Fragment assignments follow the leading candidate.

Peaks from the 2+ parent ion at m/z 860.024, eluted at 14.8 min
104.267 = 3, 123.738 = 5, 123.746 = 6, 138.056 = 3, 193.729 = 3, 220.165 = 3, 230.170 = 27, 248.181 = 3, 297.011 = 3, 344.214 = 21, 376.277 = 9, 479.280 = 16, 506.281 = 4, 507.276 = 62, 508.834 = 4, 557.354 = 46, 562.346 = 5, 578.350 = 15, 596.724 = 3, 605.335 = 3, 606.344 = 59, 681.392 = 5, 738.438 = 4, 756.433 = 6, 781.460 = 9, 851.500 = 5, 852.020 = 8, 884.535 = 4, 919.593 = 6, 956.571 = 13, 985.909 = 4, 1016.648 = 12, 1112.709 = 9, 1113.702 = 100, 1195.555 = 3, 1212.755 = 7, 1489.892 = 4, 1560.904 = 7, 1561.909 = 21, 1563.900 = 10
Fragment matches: 376.277 is y1+, 562.346 is y3+, 919.593 is y4+, 1016.648 is y5+, 508.834 is y5++, 1113.702 is y6+, 557.354 is y6++, 1212.755 is y7+, 344.214 is b1+, 507.276 is b2+, 606.344 is b3+, 479.280 is a2+, 578.350 is a3+, 851.500 is prec-NH3++, 738.438 is int. PPK(+229.16)GE, 230.170 is whole tag
Best hit: (+229.16)-NYVPPK(+229.16)GEK(+229.16)
Match confidence: very high
Formula: C71[13C]12H134N15[15N]3O20 | Calculated monoisotopic mass: 1718.0335 Da | Matched intensity: 74% | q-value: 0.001 | Protein: High mobility group protein B2 (HMGB2, P26584) | Residues: 77-85

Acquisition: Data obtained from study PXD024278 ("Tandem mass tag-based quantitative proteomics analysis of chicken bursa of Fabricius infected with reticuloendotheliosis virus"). Sample species: Gallus gallus. Proteins were digested with trypsin. Setup: Q Exactive Plus, HCD.